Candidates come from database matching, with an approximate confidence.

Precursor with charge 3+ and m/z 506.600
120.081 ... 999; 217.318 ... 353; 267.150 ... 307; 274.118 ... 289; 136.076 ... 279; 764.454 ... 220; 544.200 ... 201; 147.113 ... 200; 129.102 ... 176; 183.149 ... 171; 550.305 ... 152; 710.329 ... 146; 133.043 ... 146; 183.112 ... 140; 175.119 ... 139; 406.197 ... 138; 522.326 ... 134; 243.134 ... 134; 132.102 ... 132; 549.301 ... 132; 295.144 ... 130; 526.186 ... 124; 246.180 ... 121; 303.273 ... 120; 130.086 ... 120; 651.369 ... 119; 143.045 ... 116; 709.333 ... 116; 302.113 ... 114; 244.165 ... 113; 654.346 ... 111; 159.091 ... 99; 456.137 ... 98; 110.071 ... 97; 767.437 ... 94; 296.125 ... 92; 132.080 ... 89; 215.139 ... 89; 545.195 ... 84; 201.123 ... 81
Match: QDDGGAPILEYIVK
P(correct): 0.90
Modifications: none
Theoretical neutral mass: 1516.7773 Da
Share of listed intensity explained: 29%
Bonds covered: 6 of 13
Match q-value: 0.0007
Protein: Neural cell adhesion molecule 2 (NCAM2, O15394)
Location: 616-629
Species: Homo sapiens
Measured neutral mass: 1516.778 Da
Order not fixed by the main ion series: Q1-A6, P7-I8, Y11-I12
Fragment assignments: 129.102 [y1-H2O], 130.086 [y1-NH3], 136.076 [immonium Y], 147.113 [y1], 246.180 [y2], 406.197 [internal-LEY], 456.137 [b5-NH3], 522.326 [y4], 526.186 [b6-H2O], 544.200 [b6], 651.369 [y5], 764.454 [y6]

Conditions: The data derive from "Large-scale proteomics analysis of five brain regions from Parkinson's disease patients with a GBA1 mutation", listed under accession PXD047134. Sample origin: Homo sapiens. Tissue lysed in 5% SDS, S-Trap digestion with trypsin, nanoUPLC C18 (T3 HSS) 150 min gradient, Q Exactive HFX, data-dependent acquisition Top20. Experimental condition: material: brain tissue; clinical group: idiopathic Parkinson's disease. The peptides result from digestion with trypsin. Fragmentation mode: HCD.